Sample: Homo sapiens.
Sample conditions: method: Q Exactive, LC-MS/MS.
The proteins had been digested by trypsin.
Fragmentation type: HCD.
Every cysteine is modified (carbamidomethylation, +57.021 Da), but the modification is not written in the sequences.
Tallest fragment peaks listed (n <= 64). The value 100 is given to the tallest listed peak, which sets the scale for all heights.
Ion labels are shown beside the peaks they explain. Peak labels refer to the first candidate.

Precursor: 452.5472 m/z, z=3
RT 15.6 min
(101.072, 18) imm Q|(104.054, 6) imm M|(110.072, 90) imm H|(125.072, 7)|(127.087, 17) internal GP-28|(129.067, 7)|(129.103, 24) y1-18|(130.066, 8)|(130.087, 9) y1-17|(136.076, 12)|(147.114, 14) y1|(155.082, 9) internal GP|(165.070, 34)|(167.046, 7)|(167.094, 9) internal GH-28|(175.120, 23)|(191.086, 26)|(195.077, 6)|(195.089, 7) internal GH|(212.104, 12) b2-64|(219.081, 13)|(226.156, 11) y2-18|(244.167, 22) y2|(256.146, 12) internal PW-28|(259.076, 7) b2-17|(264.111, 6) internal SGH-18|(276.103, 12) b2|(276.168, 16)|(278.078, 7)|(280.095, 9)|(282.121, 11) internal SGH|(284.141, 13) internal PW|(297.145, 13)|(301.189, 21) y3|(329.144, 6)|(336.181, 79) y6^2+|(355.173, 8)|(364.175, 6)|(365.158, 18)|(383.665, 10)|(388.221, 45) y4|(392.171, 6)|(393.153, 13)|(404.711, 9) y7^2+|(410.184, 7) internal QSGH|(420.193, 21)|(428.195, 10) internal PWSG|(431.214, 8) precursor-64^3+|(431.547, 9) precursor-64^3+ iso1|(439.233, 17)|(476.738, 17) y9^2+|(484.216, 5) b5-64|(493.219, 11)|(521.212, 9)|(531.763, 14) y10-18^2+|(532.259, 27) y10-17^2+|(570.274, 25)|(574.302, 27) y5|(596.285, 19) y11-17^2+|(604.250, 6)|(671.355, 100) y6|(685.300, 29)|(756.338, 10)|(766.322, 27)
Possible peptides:
#1 M(+15.99)QQSGHPWSGPK (99%)
Modifications: oxidation on M1
Chemical formula: C58H86N18O18S
Theoretical neutral mass: 1354.6088 Da
Explained intensity: 63%
Bonds covered: 9 of 11
Precursor neutral mass: 1354.620 Da